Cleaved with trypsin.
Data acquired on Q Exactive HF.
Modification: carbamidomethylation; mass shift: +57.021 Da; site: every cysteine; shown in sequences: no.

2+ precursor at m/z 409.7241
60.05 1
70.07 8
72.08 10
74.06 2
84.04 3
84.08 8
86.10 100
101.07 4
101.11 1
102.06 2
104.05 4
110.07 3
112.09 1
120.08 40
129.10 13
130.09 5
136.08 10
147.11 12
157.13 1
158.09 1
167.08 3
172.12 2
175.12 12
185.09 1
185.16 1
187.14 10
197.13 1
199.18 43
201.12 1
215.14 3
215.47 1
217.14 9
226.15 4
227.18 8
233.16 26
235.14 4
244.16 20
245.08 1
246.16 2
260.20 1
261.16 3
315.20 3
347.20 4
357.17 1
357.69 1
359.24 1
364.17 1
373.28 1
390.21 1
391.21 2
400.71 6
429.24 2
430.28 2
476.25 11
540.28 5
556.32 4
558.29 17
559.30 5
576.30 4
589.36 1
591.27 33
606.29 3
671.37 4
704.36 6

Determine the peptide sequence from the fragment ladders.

Precursor at m/z 409.7241 and 2+, hence neutral mass 817.434 Da.

y series from the C-terminal end, starting value H2O + H+ (19.018):
y1 147.11: +128.09 = K
y2 244.16: +97.05 = P
y3 315.20: +71.04 = A
y4 429.24: +114.04 = N
y5 558.29: +129.05 = E
y6 671.37: +113.08 = L/I
Step from the last y ion to MH+: 147.07 = F

Calculated mass 817.433 Da; matched peptide FIENAPK. These steps cannot tell L from I.

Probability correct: 99%
Fragment matches: [(147.11, "y1"), (244.16, "y2"), (315.20, "y3"), (429.24, "y4"), (558.29, "y5"), (671.37, "y6"), (261.16, "b2"), (129.10, "y1-H2O"), (130.09, "y1-NH3"), (226.15, "y2-H2O"), (540.28, "y5-H2O"), (233.16, "a2"), (70.07, "immonium P"), (84.04, "immonium E-H2O"), (84.08, "immonium K-NH3"), (86.10, "immonium L/I"), (101.11, "immonium K"), (102.06, "immonium E"), (120.08, "immonium F")]